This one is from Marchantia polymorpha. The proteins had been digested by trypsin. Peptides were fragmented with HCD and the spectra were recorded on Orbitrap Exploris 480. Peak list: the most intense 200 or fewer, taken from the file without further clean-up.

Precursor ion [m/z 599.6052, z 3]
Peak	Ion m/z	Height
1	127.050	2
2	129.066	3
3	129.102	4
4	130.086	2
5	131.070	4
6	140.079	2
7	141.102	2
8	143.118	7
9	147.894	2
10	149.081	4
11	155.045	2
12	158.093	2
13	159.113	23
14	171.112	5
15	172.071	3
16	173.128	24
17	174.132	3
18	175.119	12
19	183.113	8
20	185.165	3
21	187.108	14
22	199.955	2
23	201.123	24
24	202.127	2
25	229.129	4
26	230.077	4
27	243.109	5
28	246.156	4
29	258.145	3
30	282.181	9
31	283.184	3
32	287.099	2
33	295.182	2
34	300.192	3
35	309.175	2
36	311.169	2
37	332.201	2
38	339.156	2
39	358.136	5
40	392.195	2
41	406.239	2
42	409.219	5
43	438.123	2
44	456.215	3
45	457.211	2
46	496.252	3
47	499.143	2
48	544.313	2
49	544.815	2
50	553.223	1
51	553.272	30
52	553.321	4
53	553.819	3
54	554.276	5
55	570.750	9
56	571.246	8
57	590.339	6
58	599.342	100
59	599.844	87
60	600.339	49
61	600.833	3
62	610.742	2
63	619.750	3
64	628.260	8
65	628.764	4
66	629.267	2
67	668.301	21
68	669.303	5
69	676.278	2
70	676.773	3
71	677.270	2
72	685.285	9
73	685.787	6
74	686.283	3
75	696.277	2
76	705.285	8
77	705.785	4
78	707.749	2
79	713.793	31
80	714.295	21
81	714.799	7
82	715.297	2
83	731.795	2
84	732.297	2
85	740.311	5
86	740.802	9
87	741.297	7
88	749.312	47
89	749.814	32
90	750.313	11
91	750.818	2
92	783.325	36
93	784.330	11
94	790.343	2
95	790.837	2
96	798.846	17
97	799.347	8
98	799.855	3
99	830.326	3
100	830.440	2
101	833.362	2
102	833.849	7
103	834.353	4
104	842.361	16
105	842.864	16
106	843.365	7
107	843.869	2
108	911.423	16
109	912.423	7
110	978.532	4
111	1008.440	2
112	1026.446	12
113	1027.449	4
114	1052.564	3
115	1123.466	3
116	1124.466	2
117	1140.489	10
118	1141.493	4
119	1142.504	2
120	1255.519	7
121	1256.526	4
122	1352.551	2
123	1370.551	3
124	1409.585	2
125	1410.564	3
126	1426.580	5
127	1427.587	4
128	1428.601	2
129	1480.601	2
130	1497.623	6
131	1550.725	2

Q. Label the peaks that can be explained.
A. [(175.119, "y1 +R"), (246.156, "y2 +A"), (409.219, "y3 +Y"), (496.252, "y4 +S"), (553.272, "y5 +G"), (668.301, "y6 +D"), (783.325, "y7 +D"), (911.423, "y8 +K"), (456.215, "y8++"), (1026.446, "y9 +D"), (1140.489, "y10 +N"), (570.750, "y10++"), (1255.519, "y11 +D"), (628.260, "y11++"), (685.285, "y12++ +N"), (1426.580, "y13 +G"), (713.793, "y13++"), (1497.623, "y14 +A"), (749.312, "y14++"), (798.846, "y15++ +V"), (842.361, "y16++ +S"), (201.123, "b2 +IS"), (300.192, "b3 +V"), (158.093, "y1-NH3"), (229.129, "y2-NH3"), (392.195, "y3-NH3"), (1008.440, "y9-H2O"), (1123.466, "y10-NH3"), (619.750, "y11-NH3++"), (676.278, "y12-H2O++"), (676.773, "y12-NH3++"), (705.285, "y13-NH3++"), (1480.601, "y14-NH3"), (740.311, "y14-H2O++"), (740.802, "y14-NH3++"), (833.362, "y16-H2O++"), (833.849, "y16-NH3++"), (183.113, "b2-H2O"), (282.181, "b3-H2O"), (173.128, "a2"), (129.066, "internal AG"), (143.118, "internal VA-CO"), (159.113, "internal SV-CO"), (171.112, "internal VA"), (172.071, "internal GN"), (187.108, "internal SV"), (230.077, "internal ND"), (243.109, "internal AGN"), (258.145, "internal SVA"), (287.099, "internal GND"), (358.136, "internal AGND"), (174.132, "a2 M+1"), (202.127, "b2 M+1"), (283.184, "b3-H2O M+1"), (554.276, "y5 M+1"), (628.764, "y11++ M+1"), (629.267, "y11++ M+2"), (669.303, "y6 M+1"), (677.270, "y12-NH3++ M+1"), (685.787, "y12++ M+1"), (686.283, "y12++ M+2"), (705.785, "y13-NH3++ M+1"), (714.295, "y13++ M+1"), (714.799, "y13++ M+2"), (715.297, "y13++ M+3"), (749.814, "y14++ M+1"), (750.313, "y14++ M+2"), (750.818, "y14++ M+3"), (784.330, "y7 M+1"), (799.347, "y15++ M+1"), (799.855, "y15++ M+2"), (834.353, "y16-NH3++ M+1"), (842.864, "y16++ M+1"), (843.365, "y16++ M+2"), (843.869, "y16++ M+3"), (912.423, "y8 M+1"), (1027.449, "y9 M+1"), (1124.466, "y10-NH3 M+1"), (1141.493, "y10 M+1"), (1142.504, "y10 M+2"), (1256.526, "y11 M+1"), (1427.587, "y13 M+1"), (1428.601, "y13 M+2")]

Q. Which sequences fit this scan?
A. ISVAGNDNDKDDGSYAR (0.99)

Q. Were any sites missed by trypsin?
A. It contains 1, located after K10.

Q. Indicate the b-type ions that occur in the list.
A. b2 and b3.